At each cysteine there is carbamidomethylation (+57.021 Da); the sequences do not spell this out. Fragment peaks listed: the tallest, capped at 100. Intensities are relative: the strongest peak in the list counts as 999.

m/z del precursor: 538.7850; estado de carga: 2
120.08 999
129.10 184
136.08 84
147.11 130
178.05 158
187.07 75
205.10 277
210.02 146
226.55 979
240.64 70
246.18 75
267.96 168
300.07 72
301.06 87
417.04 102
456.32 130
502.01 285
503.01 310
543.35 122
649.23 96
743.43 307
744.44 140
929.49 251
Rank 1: FGEAESPIVK
Reliability: 99%
Error: +0.4 ppm
Share of listed intensity explained: 49%
Backbone bonds with an ion: 7 of 9
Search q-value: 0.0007
Protein: Fibronectin type-III domain-containing protein (CBS1_06750, A0ABX5QSF4)
Observed mass: 1075.555 Da
Order not shown by the fragments: A4-E5, P7-I8
Fragment annotation: 147.11 (y1); 246.18 (y2); 456.32 (y4); 543.35 (y5); 743.43 (y7); 929.49 (y9); 205.10 (b2); 129.10 (y1-H2O); 187.07 (int. GE); 120.08 (Imm-F)

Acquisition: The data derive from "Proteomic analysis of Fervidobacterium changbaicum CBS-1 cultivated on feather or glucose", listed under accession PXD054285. This one is from Fervidobacterium changbaicum. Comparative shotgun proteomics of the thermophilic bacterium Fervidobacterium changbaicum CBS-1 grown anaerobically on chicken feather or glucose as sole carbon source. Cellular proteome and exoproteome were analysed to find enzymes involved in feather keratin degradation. The protein sample was treated with trypsin for digestion. The instrument used was Orbitrap Exploris 480.